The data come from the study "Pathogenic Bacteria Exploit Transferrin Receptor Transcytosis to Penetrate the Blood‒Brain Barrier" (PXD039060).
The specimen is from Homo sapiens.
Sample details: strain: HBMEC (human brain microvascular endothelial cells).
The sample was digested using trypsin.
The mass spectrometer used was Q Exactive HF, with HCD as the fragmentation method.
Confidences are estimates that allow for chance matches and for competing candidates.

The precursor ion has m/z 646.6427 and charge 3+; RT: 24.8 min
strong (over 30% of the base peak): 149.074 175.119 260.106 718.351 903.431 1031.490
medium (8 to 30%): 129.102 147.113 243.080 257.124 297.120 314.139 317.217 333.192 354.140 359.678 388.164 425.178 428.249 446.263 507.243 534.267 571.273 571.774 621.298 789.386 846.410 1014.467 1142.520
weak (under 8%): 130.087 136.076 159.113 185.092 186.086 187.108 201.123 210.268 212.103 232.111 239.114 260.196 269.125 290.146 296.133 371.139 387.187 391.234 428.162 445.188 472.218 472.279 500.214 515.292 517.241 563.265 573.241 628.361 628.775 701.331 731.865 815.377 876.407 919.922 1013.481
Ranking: {"VSSSDVGHDEYSTQSLVK": 0.80, "another sequence or form": 0.20}
Observed mass: 1936.906 Da
Explained peaks: [(129.102, "y1-H2O"), (130.087, "y1-NH3"), (136.076, "imm. Y"), (147.113, "y1"), (159.113, "a2"), (187.108, "b2"), (731.865, "y13 2+"), (876.407, "y16 2+"), (919.922, "y17 2+")]